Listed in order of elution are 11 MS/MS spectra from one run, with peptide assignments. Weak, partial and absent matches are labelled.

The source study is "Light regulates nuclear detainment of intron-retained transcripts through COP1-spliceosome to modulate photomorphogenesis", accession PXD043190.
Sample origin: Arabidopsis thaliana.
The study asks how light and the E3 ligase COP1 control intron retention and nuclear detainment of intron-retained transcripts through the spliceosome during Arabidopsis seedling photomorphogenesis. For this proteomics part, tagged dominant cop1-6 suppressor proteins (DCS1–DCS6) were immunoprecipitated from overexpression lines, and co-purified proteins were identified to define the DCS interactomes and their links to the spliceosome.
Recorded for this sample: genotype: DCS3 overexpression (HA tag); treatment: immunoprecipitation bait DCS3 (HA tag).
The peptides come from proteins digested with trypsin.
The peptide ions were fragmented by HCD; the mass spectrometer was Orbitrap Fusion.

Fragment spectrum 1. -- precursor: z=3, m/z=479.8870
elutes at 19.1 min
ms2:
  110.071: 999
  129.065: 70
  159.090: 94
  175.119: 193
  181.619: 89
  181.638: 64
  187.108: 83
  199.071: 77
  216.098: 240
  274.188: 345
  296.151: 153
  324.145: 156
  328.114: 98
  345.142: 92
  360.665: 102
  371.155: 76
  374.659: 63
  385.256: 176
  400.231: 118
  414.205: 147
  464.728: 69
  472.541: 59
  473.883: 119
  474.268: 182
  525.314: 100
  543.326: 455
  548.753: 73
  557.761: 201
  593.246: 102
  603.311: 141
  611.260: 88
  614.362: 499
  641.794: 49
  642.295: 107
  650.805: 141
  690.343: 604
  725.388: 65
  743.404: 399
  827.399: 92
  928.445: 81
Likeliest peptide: none found

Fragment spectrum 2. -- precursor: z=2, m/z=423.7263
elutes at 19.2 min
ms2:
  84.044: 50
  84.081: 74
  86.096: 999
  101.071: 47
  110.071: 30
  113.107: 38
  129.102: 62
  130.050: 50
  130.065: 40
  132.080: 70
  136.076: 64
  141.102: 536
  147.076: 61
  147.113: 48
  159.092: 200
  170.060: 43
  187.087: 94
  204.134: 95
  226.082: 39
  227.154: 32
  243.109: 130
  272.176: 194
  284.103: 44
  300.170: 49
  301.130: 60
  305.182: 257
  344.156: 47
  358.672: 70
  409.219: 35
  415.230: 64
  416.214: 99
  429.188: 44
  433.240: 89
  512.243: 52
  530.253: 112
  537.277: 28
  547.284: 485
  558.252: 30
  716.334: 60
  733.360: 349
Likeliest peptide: IWNQTGK, probability 98%
Calculated monoisotopic mass: 845.4396 Da
Mass error: -1.8 ppm
Share of listed intensity explained: 74%
Assigned peaks:
86.10,imm L/I
547.28,y5
733.36,y6
305.18,y3
159.09,imm W
272.18,a2
243.11,NQ internal
530.25,y5-17
416.21,y4-17
204.13,y2
433.24,y4
84.08,imm K-17
358.67,y6-17^2+
415.23,y4-18
129.10,y1-18
301.13,WN internal
716.33,y6-17
84.04,imm Q-17
300.17,b2
147.11,y1
101.07,imm Q
344.16,NQT internal
429.19,WNQ internal

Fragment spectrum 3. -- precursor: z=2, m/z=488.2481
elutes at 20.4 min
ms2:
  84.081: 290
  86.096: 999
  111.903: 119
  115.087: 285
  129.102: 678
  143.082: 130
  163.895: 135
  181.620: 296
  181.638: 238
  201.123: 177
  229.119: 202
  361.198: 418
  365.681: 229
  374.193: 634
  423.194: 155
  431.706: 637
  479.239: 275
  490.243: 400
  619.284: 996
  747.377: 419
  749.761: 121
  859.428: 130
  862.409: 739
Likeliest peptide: IDKEEWR, probability 90%
Calculated monoisotopic mass: 974.4821 Da
Mass error: -0.5 ppm
Share of listed intensity explained: 76%
Assigned peaks:
86.10,imm L/I
619.28,y4
862.41,y6
431.71,y6^2+
374.19,y5^2+
747.38,y5
361.20,y2
490.24,y3
84.08,imm K-17
479.24,parent-18^2+
365.68,y5-17^2+
229.12,b2
201.12,a2
423.19,y6-17^2+

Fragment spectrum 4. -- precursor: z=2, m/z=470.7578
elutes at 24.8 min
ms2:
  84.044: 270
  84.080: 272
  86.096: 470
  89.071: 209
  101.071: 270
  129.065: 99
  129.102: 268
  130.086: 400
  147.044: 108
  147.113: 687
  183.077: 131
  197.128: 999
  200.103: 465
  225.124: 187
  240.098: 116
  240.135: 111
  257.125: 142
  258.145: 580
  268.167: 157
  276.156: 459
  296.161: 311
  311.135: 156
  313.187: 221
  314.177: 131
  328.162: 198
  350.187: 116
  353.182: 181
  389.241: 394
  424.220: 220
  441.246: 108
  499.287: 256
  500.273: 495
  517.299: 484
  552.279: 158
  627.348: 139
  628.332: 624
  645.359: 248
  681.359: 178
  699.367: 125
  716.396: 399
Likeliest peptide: LEATHLEK, probability 60%
Assigned peaks:
147.11,y1
258.15,y2-18
86.10,imm L/I
276.16,y2
130.09,y1-17
389.24,y3
296.16,b3-18
84.08,imm K-17
84.04,imm E-18
129.10,y1-18
225.12,b2-18
681.36,y6-17
552.28,b5
627.35,y5

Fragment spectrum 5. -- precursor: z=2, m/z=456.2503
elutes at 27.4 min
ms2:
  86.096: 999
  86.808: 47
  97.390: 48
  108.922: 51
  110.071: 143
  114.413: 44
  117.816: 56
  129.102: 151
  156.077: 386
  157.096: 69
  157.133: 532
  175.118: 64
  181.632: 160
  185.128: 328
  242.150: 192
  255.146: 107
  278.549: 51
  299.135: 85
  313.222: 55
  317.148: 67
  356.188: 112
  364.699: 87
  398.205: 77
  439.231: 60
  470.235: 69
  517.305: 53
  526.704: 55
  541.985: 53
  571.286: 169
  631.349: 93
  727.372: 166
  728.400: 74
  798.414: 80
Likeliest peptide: IAKENLHS, probability 65%
Assigned peaks:
86.10,imm L/I
157.13,a2
185.13,b2
727.37,y6
110.07,imm H
356.19,y3
798.41,y7
470.24,y4
313.22,b3

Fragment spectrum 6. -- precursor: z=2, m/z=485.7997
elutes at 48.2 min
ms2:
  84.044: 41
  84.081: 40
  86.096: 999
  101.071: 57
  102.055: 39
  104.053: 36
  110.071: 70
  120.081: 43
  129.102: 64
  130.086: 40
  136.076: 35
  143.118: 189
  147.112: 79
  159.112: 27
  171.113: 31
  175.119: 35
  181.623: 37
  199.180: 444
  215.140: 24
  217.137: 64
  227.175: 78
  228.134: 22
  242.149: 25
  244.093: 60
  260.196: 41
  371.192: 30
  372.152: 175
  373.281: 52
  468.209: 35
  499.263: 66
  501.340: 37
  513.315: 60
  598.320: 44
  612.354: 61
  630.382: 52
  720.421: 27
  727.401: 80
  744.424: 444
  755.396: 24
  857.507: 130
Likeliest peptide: IINEQLIK, probability 98%
Calculated monoisotopic mass: 969.5859 Da
Mass error: -1.1 ppm
Share of listed intensity explained: 78%
Assigned peaks:
86.10,imm L/I
199.18,a2
744.42,y6
372.15,NEQ internal
857.51,y7
727.40,y6-17
147.11,y1
227.18,b2
129.10,y1-18
244.09,NE internal
101.07,imm Q
373.28,y3
630.38,y5
598.32,b5
84.04,imm E-18
260.20,y2
84.08,imm K-17
130.09,y1-17
102.06,imm E
501.34,y4
371.19,EQL internal
242.15,QL internal
228.13,IN internal

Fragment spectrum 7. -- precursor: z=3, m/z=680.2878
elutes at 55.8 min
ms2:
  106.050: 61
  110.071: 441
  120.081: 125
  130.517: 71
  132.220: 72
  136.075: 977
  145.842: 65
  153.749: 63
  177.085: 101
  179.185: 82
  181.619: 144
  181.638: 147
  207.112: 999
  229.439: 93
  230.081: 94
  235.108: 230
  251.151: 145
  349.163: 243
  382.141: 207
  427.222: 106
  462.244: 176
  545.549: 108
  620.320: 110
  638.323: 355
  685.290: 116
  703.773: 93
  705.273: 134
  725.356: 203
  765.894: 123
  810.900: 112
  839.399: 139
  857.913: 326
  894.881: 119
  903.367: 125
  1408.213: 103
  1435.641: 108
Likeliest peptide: AYM[+15.9949]WHSM[+15.9949]FNNSPNHLAS, probability 98%
Calculated monoisotopic mass: 2037.8462 Da
Mass error: -2.3 ppm
Share of listed intensity explained: 69%
Assigned peaks:
207.11,a2
136.08,imm Y
110.07,imm H
638.32,y6
349.16,PNH internal
235.11,b2
382.14,b3
725.36,y7
462.24,PNHL internal
251.15,HL internal
839.40,y8
705.27,b5
120.08,imm F
620.32,y6-18
427.22,y4
177.09,y2
106.05,y1

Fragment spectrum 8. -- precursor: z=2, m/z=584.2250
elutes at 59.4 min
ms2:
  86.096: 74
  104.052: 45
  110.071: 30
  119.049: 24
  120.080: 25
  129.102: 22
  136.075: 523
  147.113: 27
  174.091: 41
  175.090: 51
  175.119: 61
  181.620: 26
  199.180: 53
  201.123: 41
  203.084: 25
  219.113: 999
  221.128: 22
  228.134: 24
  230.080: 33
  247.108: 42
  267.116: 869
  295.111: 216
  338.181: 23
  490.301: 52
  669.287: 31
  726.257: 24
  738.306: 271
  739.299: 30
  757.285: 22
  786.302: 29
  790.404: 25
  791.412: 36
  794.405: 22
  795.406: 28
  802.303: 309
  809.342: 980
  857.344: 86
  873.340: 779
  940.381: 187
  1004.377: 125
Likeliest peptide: no confident match

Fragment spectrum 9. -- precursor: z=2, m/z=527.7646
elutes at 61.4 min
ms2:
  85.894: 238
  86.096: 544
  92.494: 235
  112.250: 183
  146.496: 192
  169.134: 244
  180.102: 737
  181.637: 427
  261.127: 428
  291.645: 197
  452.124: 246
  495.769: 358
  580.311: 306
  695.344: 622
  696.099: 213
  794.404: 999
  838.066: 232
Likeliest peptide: LM[+15.9949]VDEYLR, probability 80%
Assigned peaks:
794.40,y6
695.34,y5
86.10,imm L/I
261.13,b2
495.77,parent-64^2+
580.31,y4

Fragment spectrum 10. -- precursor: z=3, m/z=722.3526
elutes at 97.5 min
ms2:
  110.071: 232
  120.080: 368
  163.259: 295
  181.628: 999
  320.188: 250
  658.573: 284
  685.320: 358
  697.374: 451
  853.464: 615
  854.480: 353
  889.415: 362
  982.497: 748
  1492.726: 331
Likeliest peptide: IFQHEYDHLEGVLFFDR, probability 90%
Calculated monoisotopic mass: 2164.0378 Da
Mass error: -0.8 ppm
Share of listed intensity explained: 55%
Assigned peaks:
982.50,y8
853.46,y7
697.37,y5
120.08,imm F
685.32,b11^2+
1492.73,y12-18
110.07,imm H

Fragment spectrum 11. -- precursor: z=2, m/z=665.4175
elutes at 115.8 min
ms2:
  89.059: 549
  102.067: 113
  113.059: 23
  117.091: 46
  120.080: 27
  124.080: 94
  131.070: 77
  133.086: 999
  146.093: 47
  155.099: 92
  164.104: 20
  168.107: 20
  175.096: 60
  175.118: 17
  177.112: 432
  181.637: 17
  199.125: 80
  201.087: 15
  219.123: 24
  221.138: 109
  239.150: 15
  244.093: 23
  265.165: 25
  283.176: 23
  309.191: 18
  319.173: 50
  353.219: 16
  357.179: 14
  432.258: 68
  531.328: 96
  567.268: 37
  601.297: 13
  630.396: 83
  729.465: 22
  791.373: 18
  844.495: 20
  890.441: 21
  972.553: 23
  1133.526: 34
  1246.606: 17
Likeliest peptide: unassigned